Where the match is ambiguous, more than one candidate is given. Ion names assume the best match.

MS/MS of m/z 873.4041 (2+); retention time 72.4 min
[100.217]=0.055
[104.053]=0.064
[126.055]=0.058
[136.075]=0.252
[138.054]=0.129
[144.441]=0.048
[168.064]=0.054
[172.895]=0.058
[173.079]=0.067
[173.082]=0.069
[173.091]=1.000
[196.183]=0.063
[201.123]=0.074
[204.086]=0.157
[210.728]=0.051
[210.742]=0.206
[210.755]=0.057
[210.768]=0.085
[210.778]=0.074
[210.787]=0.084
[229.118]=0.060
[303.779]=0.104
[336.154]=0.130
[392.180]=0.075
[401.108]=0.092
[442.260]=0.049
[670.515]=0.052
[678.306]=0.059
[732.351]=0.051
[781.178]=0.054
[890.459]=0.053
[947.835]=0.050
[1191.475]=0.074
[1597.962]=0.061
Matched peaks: 173.09 -> y2 +PG, 336.15 -> y3 +Y, 229.12 -> b2 +DL, 392.18 -> b3 +Y, 678.31 -> b6 +ANT, 890.46 -> b8 +VL, 201.12 -> a2, 104.05 -> immonium M, 136.08 -> immonium Y
First choice: DLYANTVLSGGSTMYPG, 90%
PTMs: none | Chemical formula: C76H116N18O27S | Explained intensity: 48% | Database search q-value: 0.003 | Order taken from the database: D1-L2, A4-T6, V7-L8, S9-M14, P16-G17

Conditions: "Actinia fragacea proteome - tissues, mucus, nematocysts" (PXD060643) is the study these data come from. Material from Actinia fragacea was analysed. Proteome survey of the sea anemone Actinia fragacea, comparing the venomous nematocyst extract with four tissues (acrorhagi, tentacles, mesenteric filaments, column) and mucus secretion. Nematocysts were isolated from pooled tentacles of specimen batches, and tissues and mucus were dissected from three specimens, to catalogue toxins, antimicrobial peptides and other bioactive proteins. The peptides come from proteins digested with trypsin. Peptides were fragmented with HCD and the spectra were recorded on Q Exactive HF.